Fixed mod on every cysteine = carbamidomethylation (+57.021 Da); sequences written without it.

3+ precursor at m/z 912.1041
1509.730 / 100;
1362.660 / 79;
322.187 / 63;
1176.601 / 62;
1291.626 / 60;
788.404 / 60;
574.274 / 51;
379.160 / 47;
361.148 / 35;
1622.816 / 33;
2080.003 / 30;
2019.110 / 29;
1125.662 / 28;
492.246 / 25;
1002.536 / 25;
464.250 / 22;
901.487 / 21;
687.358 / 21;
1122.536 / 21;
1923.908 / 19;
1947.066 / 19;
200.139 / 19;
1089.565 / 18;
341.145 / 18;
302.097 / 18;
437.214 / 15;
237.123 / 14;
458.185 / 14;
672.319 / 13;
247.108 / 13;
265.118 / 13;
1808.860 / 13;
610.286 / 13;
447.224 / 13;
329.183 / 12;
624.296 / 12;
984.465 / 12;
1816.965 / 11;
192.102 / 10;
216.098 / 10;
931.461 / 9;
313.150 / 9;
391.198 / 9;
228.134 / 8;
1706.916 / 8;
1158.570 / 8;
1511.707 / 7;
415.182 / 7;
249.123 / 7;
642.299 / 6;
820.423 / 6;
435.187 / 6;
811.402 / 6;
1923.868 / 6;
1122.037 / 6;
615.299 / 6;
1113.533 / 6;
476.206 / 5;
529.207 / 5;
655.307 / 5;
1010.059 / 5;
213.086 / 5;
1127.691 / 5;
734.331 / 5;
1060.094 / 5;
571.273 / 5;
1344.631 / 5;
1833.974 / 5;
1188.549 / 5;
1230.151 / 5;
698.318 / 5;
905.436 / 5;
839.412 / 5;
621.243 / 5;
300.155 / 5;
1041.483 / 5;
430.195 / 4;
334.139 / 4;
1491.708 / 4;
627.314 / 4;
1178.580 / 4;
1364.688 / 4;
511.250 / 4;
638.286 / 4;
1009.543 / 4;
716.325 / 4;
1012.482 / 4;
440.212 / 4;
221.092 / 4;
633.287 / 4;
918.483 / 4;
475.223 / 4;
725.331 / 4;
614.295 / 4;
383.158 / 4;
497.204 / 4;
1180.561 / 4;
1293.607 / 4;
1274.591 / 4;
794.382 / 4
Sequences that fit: {"YTNLYGVDGEIFADSSTITIHDFR": "99%"}
Molecular formula: C123H180N30O41
Calculated mass: 2733.2922 Da
Cleavages seen: 18 of 23
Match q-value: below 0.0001
Protein match: Streptomycin biosynthesis protein StrI (SMACR_04219, A0A8S8ZR15)
Location: 422-445
Marked peaks: 1509.730: y13, 1362.660: y12, 322.187: y2, 1176.601: y10, 1291.626: y11, 788.404: y6, 574.274: y4, 379.160: b3, 361.148: b3-H2O, 1622.816: y14, 2080.003: y19, 492.246: b4, 1002.536: y8, 464.250: a4, 901.487: y7, 687.358: y5, 1923.908: y17, 200.139: internal NL-CO, 1089.565: y9, 302.097: internal DGE, 437.214: y3, 237.123: a2, 247.108: b2-H2O, 265.118: b2, 447.224: internal GEIF, 329.183: internal TNL, 216.098: internal TN, 391.198: internal NLY, 228.134: internal NL, 415.182: internal DGEI, 435.187: internal YGVD, 811.402: b7, 1122.037: y20²⁺, 655.307: b5, 300.155: internal GEI, 334.139: internal FAD, 1491.708: y13-H2O, 627.314: a5, 1178.580: y21²⁺, 638.286: b5-NH3, 221.092: internal YG, 475.223: b4-NH3, 1274.591: y11-NH3
Likely also present: EFPDQVAIQLNDTHPTLAVVELQR (3+), giving 716.325: b6, 1125.662: y10, 1833.974: y16, 1947.066: y17

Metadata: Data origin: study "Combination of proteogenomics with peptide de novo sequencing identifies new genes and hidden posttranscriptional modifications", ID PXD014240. The sample was prepared from Sordaria macrospora. Protein digestion was performed with trypsin.